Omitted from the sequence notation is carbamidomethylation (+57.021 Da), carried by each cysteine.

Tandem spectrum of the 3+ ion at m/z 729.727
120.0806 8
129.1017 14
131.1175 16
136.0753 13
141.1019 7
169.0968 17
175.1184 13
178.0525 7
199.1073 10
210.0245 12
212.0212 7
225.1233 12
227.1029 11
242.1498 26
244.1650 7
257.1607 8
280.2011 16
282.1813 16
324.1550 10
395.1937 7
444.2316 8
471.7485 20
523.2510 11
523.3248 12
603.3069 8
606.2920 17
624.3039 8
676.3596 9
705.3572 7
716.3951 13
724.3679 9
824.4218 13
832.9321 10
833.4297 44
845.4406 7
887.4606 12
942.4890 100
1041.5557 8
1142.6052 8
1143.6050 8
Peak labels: 141.1019 -> int. PA-CO, 169.0968 -> int. PA, 175.1184 -> y1+, 199.1073 -> int. PE-CO, 225.1233 -> b2-NH3+, 227.1029 -> int. PE, 242.1498 -> b2+, 282.1813 -> int. PAL, 324.1550 -> int. PPE, 395.1937 -> int. PPEA, 471.7485 -> y8++, 523.2510 -> int. PPEAQ, 523.3248 -> b5+, 603.3069 -> y5+, 716.3951 -> y6+, 824.4218 -> y15-NH3++, 832.9321 -> y15++, 845.4406 -> y7+, 942.4890 -> y8+, 1041.5557 -> y9+, 1142.6052 -> y10+, 1143.6050 -> y10+ iso1
Assignment: LQPALPPEAQTVPELEEVAR
How sure: high, 90%
Calculated monoisotopic mass: 2186.1583 Da | Share of listed intensity explained: 61% | Cleavages seen: 9 of 19 | Observed mass: 2186.159 Da | Stretches of unproven order: L1-Q2, P3-L5, P6-Q10, E16-A19

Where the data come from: The sample was prepared from Mus musculus. Sample conditions: material: keratinocytes; genotype: Cre-inducible TurboID-MAP3K1 transgenic. enzyme=trypsin. Fragment spectra were generated by HCD and measured on Orbitrap Eclipse.